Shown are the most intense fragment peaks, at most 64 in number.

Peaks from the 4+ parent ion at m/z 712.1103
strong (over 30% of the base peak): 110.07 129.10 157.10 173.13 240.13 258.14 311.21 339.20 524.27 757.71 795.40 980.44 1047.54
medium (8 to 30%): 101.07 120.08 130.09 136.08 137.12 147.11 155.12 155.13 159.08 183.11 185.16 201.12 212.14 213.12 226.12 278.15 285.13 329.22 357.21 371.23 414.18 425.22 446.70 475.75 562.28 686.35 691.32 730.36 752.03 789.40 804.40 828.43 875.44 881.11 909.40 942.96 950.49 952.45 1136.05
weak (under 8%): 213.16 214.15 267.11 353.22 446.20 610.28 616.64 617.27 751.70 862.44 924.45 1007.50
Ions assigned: nothing assigned
Likeliest peptide: no confident match
Precursor neutral mass: 2844.412 Da

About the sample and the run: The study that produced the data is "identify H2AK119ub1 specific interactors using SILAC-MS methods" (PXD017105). The sample material stems from Homo sapiens. enzyme=trypsin. Peptides were fragmented with HCD and the spectra were recorded on Q Exactive.